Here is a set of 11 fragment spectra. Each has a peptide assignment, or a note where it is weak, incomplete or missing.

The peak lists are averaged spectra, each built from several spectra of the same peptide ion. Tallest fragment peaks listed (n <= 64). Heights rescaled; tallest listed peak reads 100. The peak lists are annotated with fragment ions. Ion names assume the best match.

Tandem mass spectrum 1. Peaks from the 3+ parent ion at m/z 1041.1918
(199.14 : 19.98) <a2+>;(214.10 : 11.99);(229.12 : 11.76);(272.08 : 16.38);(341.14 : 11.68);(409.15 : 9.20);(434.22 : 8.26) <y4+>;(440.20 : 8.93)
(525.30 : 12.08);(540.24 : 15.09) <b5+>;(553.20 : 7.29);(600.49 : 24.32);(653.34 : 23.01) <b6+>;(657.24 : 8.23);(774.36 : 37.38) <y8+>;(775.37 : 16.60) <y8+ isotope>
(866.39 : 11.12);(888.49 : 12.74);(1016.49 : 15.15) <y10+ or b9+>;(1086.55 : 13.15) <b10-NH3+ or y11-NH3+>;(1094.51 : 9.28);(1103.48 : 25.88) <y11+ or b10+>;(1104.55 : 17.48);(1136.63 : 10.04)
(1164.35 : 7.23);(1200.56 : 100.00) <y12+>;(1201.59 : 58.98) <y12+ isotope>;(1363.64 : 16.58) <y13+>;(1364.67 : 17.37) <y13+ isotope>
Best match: LLGQQISM(+15.99)ESINVESLYPSELGPDAVSTK
How sure: probable, 90%
Lower-ranked matches: n/a

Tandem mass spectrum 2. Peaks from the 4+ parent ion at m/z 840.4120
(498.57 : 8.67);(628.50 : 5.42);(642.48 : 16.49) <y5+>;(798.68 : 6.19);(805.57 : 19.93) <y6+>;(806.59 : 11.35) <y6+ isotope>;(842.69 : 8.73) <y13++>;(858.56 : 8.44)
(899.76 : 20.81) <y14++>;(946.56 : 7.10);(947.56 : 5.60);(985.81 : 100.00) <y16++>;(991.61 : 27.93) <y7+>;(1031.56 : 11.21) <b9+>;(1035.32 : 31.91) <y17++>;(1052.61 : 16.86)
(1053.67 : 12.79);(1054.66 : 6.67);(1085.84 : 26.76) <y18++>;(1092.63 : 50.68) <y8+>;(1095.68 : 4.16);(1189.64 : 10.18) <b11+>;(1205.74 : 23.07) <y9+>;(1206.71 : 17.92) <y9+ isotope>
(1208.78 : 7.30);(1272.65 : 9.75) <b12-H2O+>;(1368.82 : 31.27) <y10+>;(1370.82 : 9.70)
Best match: LERPVDM(+15.99)SSSATVGDNSDIYITWYRPLEK
How sure: probable, 90%
Lower-ranked matches: n/a

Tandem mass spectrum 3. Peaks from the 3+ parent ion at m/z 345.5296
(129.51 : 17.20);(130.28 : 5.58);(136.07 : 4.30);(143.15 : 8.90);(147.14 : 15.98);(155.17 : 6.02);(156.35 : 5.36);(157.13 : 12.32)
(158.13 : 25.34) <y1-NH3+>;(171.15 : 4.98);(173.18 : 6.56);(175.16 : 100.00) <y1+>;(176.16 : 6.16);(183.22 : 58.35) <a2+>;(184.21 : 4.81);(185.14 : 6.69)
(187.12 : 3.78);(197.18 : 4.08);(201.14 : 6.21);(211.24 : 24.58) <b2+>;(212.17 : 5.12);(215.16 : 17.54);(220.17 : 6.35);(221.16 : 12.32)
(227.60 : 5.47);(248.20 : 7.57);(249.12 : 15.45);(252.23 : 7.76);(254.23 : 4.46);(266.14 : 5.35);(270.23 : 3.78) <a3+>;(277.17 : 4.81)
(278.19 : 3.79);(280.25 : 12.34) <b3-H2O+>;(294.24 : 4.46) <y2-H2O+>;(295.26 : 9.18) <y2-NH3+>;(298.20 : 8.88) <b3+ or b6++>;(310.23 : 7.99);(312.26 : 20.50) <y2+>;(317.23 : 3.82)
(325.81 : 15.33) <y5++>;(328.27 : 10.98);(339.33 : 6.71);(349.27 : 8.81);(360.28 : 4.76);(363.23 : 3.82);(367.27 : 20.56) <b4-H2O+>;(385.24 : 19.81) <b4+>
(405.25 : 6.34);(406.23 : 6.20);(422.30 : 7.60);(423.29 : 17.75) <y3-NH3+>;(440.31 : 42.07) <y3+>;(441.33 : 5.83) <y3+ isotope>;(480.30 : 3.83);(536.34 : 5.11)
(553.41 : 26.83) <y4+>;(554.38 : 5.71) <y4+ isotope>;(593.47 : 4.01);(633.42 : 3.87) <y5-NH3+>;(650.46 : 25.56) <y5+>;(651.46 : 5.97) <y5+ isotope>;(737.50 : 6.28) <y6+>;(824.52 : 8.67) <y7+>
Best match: PLSSPLQHR
How sure: confident, 99%
Lower-ranked matches: n/a

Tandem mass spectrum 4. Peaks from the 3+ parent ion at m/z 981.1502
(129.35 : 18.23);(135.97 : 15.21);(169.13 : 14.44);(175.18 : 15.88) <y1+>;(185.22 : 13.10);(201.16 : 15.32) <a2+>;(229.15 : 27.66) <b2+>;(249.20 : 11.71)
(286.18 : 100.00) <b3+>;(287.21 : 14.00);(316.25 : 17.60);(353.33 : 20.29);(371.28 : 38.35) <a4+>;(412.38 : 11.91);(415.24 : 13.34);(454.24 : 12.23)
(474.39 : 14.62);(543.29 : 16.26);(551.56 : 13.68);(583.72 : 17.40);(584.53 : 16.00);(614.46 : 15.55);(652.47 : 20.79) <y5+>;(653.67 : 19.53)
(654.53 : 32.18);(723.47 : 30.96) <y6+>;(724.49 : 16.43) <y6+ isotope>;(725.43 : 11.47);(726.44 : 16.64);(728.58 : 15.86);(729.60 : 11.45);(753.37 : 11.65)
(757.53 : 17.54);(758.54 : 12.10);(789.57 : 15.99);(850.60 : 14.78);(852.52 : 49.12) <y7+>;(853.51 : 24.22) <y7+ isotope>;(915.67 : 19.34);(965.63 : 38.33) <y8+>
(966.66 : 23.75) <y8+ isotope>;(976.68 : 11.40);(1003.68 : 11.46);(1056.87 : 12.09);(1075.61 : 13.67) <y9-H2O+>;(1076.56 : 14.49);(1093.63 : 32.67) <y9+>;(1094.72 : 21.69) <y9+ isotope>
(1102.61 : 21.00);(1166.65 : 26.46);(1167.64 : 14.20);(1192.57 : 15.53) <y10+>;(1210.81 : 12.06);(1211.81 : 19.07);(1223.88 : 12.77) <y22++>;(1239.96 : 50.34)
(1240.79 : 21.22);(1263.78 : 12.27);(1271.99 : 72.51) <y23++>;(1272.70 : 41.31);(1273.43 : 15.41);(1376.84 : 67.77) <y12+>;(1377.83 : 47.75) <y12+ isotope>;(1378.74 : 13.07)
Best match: LDGLPAM(+15.99)VQAVHSN(+0.98)DPSVQLEATTQFR
How sure: possible, 50%
Lower-ranked matches: LDGLPAM(+15.99)VQ(+0.98)AVHSNDPSVQLEATTQFR [possible, 45%]

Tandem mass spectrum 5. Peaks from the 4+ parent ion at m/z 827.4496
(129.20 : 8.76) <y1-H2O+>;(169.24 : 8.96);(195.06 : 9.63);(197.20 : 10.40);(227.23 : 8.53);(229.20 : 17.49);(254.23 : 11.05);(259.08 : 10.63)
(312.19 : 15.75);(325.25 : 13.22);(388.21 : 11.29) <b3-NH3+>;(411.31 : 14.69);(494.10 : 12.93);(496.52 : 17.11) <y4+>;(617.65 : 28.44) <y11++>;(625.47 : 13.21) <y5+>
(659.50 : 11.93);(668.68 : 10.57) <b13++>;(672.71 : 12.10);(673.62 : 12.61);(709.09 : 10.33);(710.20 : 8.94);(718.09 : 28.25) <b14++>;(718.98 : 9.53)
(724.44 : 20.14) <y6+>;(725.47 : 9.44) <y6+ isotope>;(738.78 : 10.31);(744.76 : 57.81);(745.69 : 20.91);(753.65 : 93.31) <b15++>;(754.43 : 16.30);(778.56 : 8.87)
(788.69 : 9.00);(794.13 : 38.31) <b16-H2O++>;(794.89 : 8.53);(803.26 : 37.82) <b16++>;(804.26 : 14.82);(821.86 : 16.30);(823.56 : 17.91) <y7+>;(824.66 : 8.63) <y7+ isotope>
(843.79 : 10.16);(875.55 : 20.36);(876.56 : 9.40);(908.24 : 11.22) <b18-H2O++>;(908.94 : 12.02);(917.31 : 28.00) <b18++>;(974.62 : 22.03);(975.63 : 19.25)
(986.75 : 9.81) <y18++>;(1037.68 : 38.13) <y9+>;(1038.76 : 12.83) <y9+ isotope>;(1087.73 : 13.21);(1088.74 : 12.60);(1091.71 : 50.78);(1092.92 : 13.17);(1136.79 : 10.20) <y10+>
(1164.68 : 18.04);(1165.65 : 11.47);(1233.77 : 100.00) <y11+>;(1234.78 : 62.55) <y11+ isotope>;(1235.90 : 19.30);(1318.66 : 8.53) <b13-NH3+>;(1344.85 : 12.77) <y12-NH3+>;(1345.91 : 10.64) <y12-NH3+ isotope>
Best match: QM(+15.99)ELGLGIHGEPGVAVVELQPVDVVVEHVLK
How sure: probable, 90%
Lower-ranked matches: n/a

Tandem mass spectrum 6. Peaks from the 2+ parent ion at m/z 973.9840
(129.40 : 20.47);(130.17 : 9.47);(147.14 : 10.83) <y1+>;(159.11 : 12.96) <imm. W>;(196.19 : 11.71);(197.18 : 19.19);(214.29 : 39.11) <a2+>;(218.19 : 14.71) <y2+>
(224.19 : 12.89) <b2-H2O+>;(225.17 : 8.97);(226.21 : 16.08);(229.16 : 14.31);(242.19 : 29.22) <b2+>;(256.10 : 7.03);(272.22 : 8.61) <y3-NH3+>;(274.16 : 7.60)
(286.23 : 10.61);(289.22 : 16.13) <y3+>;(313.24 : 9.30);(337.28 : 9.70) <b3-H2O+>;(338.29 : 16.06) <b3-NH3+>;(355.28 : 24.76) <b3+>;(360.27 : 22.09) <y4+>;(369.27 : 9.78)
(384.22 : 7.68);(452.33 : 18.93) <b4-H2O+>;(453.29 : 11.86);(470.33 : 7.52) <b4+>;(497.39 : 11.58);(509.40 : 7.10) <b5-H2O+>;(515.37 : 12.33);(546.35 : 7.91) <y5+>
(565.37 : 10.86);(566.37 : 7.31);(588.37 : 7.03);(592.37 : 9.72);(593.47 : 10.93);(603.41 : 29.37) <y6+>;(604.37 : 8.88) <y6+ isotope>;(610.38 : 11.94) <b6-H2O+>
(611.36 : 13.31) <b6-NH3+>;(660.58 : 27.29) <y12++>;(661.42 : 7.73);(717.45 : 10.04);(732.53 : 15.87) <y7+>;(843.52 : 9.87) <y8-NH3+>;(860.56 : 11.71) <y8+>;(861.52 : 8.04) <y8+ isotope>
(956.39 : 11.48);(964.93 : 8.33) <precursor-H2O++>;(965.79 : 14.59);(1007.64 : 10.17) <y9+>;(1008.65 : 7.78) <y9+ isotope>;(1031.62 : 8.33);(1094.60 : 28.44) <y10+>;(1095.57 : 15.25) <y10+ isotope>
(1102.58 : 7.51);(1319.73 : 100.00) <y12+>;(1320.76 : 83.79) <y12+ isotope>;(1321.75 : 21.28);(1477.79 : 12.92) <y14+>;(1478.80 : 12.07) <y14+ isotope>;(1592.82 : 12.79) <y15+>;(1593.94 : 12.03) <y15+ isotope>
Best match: QLLDGTPQSFQEGWAAAK
How sure: confident, 99%
Lower-ranked matches: n/a

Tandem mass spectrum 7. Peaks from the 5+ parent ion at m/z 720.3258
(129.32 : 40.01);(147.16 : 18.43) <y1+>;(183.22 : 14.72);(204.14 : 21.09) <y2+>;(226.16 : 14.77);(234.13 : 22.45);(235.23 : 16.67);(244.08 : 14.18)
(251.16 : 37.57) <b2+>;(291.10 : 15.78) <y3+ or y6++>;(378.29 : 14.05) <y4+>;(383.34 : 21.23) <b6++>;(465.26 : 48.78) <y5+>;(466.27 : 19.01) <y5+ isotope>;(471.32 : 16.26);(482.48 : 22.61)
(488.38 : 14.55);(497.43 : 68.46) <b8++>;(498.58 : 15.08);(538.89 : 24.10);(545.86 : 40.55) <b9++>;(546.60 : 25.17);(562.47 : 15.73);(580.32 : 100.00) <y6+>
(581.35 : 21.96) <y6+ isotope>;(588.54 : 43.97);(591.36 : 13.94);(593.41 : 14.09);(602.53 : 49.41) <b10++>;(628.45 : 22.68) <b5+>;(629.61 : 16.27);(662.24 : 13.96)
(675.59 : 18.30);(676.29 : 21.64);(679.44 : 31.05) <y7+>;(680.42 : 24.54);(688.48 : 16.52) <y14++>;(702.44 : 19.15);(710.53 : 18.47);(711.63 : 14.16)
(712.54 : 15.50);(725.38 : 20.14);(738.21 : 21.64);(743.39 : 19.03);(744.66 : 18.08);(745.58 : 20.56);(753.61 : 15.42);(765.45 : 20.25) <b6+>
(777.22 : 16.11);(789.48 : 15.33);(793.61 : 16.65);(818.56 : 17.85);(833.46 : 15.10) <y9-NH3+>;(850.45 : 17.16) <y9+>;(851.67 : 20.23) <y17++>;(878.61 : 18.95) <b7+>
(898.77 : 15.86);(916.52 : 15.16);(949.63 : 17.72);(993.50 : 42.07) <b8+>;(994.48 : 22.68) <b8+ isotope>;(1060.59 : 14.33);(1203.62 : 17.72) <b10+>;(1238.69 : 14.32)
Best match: LHFDDHIDPLFSSENENIVHDSGEGNVDSSSGK
How sure: confident, 99%
Lower-ranked matches: n/a

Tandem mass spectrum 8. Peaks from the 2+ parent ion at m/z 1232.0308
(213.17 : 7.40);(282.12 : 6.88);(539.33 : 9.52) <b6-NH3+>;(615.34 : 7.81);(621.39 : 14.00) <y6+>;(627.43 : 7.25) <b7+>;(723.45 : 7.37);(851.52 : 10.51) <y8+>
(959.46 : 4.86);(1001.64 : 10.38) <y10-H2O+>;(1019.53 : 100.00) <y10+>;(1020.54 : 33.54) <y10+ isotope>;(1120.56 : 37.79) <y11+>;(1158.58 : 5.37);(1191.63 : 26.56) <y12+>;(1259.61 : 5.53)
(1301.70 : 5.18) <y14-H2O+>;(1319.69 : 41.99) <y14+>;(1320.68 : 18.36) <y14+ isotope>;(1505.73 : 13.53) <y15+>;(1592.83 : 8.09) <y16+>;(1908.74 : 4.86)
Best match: NAPDSAAEDSWGAATPAETTDSGNK
How sure: probable, 90%
Lower-ranked matches: n/a

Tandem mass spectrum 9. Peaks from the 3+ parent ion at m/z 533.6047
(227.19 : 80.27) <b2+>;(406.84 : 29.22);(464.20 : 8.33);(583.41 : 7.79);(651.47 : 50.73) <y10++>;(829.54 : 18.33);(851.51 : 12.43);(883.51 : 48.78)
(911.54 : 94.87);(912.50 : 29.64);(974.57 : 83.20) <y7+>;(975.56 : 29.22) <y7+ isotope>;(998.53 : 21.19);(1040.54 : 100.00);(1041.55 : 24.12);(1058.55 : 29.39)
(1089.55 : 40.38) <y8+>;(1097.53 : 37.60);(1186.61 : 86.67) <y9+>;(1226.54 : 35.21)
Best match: LIADPDC(+57.02)RPWVEK
How sure: probable, 90%
Lower-ranked matches: n/a

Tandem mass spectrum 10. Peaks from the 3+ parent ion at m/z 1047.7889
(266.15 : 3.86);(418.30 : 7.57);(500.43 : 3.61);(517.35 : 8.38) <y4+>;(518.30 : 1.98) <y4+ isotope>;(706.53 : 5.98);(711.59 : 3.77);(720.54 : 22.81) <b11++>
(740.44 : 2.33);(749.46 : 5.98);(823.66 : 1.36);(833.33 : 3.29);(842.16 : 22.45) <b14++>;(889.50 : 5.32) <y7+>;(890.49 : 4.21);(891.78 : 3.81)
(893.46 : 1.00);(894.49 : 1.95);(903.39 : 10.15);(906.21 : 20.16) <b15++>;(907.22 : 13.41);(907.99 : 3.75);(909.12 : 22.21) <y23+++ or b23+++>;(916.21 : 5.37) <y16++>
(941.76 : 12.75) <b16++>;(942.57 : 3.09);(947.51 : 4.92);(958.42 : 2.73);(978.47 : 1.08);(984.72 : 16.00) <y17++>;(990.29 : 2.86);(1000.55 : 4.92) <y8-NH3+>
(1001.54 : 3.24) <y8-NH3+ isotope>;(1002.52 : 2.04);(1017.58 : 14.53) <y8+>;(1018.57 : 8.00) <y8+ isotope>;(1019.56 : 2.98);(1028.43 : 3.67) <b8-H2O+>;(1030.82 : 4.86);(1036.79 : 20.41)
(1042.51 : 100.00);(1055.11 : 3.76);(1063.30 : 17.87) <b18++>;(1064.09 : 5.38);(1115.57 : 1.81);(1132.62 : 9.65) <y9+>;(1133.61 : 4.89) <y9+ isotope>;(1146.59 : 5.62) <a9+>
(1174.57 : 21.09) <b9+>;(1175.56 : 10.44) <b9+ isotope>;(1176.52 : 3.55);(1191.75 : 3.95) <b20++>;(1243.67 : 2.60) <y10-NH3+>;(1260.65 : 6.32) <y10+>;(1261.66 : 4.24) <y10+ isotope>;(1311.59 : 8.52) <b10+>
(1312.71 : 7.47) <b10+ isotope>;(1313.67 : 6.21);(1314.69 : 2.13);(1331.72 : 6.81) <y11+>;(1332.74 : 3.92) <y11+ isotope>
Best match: (+42.01)-MEDERNTQQHQGGEQAQDQENEVKDR
How sure: confident, 99%
Lower-ranked matches: n/a

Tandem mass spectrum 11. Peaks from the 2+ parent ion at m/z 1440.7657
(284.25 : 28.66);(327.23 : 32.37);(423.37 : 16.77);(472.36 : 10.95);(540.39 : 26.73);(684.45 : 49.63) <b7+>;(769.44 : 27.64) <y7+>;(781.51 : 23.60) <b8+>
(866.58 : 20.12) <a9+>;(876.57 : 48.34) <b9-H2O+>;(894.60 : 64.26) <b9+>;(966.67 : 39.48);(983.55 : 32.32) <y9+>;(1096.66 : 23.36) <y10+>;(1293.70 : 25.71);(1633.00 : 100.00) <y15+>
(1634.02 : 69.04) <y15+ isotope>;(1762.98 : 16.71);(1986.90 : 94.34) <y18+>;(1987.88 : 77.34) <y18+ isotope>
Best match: LSEASPVPIPQEPTQPLLVDEDALPPK
How sure: probable, 90%
Lower-ranked matches: n/a

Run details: The analysed material came from Zea mays. Dissociation method: HCD. Low-resolution MS/MS; allow 0.5 m/z on fragment masses.